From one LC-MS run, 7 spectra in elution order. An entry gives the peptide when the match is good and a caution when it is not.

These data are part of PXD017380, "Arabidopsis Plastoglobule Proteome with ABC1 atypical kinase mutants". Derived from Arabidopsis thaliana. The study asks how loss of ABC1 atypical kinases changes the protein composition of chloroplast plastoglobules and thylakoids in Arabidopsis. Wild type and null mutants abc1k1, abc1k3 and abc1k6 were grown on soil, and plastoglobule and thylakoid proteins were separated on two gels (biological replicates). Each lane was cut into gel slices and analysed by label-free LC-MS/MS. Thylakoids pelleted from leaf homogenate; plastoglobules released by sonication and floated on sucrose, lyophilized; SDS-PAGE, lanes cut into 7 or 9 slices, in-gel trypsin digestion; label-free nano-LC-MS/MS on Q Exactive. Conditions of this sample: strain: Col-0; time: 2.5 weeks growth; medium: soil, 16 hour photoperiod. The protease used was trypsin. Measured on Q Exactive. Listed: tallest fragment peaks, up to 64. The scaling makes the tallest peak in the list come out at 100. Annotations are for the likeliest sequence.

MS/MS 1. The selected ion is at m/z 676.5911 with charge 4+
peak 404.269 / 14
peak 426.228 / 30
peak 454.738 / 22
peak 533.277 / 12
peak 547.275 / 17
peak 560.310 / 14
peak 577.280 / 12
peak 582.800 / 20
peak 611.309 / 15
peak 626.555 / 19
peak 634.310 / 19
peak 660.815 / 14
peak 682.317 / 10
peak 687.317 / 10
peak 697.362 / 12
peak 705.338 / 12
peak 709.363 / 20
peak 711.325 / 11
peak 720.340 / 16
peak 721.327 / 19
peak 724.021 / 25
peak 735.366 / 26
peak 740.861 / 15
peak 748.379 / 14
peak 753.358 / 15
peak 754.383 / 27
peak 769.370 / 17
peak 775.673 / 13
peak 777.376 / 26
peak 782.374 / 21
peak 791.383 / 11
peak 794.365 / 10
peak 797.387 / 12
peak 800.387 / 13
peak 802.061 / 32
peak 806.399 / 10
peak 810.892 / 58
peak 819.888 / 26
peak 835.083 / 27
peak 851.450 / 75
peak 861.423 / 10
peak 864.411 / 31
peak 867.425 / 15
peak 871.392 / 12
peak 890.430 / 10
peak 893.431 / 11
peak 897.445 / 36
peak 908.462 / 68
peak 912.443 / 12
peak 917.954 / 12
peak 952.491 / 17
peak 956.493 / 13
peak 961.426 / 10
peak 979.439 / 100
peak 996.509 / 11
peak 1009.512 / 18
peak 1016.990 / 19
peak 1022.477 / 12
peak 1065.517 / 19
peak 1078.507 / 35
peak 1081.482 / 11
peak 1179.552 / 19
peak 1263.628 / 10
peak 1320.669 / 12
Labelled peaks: y5 (560.310), y6 +H (697.362), y7 +G (754.383), y8 +P (851.450), y8 2+ (426.228), y9 +T (952.491), y10 2+ +L (533.277), y15 2+ (777.376), y19 2+ (1016.990), y20 3+ +H (724.021), y22 3+ +AY (802.061), y23 3+ +V (835.083), b7 (800.387), b9 +VG (956.493), b11 2+ +H[Carbamidomethyl]A (611.309), b12 +V (1320.669), b13 2+ +C[Carbamidomethyl] (740.861), b14 2+ +G (769.370), b15 2+ +T (819.888), b7-H2O (782.374), b15-H2O 2+ (810.892), b16-H2O 2+ (867.425), b17-H2O 2+ (917.954), int(PGHDAV) (577.280)
Top hit: SLVAYHEVGH[Carbamidomethyl]AVC[Carbamidomethyl]GTLTPGHDAVQK
ID confidence: long shot, 35%
Other candidates: SLVAYHEVGHAVC[Carbamidomethyl]GTLTPGH[Carbamidomethyl]DAVQK (long shot, 15%); SLVAYH[Carbamidomethyl]EVGHAVC[Carbamidomethyl]GTLTPGHDAVQK (long shot, 5%); other (toss-up, 45%)
Localization is not certain.

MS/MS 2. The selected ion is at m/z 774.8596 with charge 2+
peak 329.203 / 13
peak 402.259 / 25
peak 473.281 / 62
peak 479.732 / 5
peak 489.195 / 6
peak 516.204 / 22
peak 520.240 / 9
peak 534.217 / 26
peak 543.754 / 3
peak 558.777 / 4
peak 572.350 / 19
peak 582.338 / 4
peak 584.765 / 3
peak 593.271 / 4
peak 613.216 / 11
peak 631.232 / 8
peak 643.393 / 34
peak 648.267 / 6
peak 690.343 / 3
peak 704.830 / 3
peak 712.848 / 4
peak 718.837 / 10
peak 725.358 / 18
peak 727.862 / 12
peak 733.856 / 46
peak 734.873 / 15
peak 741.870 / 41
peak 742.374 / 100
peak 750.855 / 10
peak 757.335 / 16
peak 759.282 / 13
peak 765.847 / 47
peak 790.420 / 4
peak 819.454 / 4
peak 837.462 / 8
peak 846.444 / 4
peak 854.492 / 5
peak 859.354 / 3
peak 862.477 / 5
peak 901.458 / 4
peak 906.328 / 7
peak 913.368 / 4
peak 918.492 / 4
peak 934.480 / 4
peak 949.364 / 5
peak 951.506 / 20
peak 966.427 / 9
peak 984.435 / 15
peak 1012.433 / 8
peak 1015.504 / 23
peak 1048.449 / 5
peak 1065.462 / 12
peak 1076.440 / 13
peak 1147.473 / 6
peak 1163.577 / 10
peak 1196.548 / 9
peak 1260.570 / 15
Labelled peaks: y5 (473.281), y6 +V (572.350), y7 +A (643.393), y8 +M[Oxidation] (790.420), y9 +Q (918.492), y11 2+ +E[Cation:Al]N (593.271), b5 (631.232), b6 +Q (759.282), b7 +M[Oxidation] (906.328), b9 +AV (1076.440), b10 +A (1147.473), b11 +L (1260.570), y9-CH4SO (854.492), y9-NH3 (901.458), y10-NH3 (1015.504), b5-H2O (613.216), b8-CH4SO (913.368), b9-CH4SO (1012.433), parent-H2O 2+ (765.847)
Top hit: SYLENQM[Oxidation]AVALGGR, carrying an aluminium ion in place of three protons (+23.958 Da) at an undetermined site
ID confidence: very likely, 90%

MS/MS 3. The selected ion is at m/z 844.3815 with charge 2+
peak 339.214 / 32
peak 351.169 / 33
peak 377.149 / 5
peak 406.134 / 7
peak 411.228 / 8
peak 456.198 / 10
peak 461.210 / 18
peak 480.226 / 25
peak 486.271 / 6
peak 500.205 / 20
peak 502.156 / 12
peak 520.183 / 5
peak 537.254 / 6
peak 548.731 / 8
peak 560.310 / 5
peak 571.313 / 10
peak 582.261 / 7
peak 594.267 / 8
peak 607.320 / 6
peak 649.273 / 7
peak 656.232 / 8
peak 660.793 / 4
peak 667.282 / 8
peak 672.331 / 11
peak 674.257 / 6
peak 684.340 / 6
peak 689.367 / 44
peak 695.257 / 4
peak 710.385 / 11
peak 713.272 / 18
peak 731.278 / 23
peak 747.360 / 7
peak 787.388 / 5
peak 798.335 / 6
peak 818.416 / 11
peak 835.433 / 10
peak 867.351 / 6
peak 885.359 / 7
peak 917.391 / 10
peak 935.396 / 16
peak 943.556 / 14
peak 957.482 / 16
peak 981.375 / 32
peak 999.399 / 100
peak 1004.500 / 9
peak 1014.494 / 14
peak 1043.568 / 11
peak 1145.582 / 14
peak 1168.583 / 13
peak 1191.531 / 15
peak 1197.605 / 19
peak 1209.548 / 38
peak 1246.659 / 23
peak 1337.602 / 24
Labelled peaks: y3 +FGQ (351.169), y6 +PLQ (689.367), y9 +PGN (957.482), y10 +G (1014.494), y12 +PG (1168.583), b5 (406.134), b7 +GG (520.183), b9 +PG (674.257), b10 +G (731.278), b12 +PG (885.359), b13 +N (999.399), b15 +PL (1209.548), b16 +Q (1337.602), y6-NH3 (672.331), b10-CH4SO (667.282), b10-H2O (713.272), b12-H2O (867.351), b13-CH4SO (935.396), b13-H2O (981.375), b15-H2O (1191.531), int(PGGPGN) (480.226), int(PLQF) (486.271), int(PGNPLQ) (607.320)
Top hit: SGGGM[Oxidation]GGPGGPGNPLQFGQ
ID confidence: very likely, 90%

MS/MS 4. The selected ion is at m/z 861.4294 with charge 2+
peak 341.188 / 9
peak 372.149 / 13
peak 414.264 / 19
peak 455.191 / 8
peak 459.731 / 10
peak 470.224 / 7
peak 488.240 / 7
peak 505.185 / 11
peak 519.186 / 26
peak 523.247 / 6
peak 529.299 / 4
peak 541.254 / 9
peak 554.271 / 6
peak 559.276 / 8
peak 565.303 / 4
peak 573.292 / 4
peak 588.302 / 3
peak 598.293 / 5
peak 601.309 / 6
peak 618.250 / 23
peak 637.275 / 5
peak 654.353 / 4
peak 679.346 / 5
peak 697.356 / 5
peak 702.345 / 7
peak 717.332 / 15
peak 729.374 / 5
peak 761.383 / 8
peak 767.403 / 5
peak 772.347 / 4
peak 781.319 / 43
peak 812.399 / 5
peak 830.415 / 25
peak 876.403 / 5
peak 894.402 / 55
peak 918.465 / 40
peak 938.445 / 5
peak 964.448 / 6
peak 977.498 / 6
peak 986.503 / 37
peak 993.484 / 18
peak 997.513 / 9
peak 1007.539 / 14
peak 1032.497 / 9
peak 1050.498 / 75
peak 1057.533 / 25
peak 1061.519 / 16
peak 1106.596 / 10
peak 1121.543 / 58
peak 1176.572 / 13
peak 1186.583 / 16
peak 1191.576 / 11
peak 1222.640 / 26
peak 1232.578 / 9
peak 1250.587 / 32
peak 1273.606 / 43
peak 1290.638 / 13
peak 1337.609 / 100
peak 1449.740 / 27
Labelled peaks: y3 +THD (372.149), y4 +M[Oxidation] (519.186), y5 +V (618.250), y6 +Y (781.319), y7 +I (894.402), y8 +V (993.484), y9 +G (1050.498), y10 +A (1121.543), y11 +E (1250.587), y12 +S (1337.609), b6 (601.309), b8 +AG (729.374), y4-CH4SO (455.191), y7-H2O (876.403), y8-H2O 2+ (488.240), y9-H2O (1032.497), y10-CH4SO (1057.533), y11-H2O (1232.578), y12-CH4SO (1273.606), b7-H2O (654.353)
Top hit: ISALSEAGVIYVM[Oxidation]THD
ID confidence: near certain, 98%

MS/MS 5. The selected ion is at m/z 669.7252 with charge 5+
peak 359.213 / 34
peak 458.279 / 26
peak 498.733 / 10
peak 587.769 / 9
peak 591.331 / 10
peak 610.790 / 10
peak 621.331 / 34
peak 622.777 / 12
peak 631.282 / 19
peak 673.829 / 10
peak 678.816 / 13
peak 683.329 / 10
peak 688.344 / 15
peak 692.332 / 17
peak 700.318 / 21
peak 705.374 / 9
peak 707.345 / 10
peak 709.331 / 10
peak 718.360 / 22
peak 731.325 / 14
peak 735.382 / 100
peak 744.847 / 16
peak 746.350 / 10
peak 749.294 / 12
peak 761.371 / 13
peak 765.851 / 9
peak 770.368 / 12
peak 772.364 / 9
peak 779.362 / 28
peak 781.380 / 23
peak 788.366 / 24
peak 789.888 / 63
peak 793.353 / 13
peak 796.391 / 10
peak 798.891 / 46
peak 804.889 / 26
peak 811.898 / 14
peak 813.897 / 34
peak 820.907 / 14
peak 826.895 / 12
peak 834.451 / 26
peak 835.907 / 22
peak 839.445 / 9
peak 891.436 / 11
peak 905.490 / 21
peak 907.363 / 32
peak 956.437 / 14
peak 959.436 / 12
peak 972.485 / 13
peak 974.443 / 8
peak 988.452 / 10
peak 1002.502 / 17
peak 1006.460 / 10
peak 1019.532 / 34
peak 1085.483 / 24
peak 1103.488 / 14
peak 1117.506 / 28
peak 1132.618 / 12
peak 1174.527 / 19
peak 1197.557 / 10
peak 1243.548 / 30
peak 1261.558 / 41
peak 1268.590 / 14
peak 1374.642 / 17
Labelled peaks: y4 (458.279), y6 +NY (735.382), y7 +V (834.451), y8 +A (905.490), y9 +N (1019.532), y10 +I (1132.618), y16 2+ (835.907), b8 (907.363), b10 +PL (1117.506), b11 +G (1174.527), b11 2+ (587.769), b12 +S (1261.558), b12 2+ (631.282), b13 +L (1374.642), b14 2+ +N (744.847), b15 2+ +S (788.366), y6-NH3 (718.360), y9-NH3 (1002.502), y11-NH3 (1268.590), y15-NH3 2+ (798.891), b12-CH4SO (1197.557), b12-H2O (1243.548), b13-H2O 2+ (678.816), b15-H2O 2+ (779.362)
Top hit: SAEYM[Oxidation]THAPLGSLNSVGGVATEINAVNYVSPR plus an aluminium ion in place of three protons (+23.958 Da), site not determined
ID confidence: long shot, 35%
Other candidates: other (likely, 65%)

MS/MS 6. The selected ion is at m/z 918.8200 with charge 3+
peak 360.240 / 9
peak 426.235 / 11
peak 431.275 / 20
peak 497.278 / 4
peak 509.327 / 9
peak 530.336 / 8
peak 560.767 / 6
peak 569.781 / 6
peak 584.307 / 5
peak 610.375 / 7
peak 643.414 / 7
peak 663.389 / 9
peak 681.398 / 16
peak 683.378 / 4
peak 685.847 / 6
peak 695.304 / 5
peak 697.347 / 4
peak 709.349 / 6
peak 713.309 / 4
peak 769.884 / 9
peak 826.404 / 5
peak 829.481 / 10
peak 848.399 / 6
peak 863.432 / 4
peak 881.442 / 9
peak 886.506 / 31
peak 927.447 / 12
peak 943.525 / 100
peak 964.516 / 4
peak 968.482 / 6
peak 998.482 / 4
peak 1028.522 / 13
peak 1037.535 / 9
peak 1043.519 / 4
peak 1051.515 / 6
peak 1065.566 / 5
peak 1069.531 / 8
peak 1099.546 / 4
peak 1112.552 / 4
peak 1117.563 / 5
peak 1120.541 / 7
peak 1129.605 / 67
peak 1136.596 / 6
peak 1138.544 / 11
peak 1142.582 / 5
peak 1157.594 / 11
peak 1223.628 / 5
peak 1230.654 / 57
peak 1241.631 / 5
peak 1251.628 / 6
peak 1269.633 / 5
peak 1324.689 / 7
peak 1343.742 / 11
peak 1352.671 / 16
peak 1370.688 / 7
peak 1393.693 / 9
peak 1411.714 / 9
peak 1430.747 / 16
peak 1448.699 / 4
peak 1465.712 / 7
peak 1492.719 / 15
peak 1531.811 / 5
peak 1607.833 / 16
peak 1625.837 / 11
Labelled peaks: nothing assigned
Top hit: no confident match

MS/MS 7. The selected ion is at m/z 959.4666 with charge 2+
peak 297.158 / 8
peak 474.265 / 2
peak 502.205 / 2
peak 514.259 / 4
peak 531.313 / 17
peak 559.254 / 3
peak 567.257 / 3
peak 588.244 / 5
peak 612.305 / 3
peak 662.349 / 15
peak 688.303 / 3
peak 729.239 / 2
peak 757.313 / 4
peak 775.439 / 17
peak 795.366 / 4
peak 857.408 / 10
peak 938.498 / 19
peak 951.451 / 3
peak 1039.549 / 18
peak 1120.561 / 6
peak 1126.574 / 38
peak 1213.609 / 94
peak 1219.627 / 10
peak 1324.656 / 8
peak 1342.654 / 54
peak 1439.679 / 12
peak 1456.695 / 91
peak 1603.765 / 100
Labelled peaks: y4 (531.313), y5 +M (662.349), y6 +L (775.439), y7 +Y (938.498), y8 +T (1039.549), y9 +S (1126.574), y10 +S (1213.609), y11 +E (1342.654), y12 +N (1456.695), y13 +F (1603.765), y11-H2O (1324.656), y12-NH3 (1439.679), y14-H2O 2+ (857.408), b3-H2O (297.158), b5-NH3 (559.254), b6-NH3 (688.303)
Top hit: VSQFNESSTYLMGWLR
ID confidence: near certain, 99%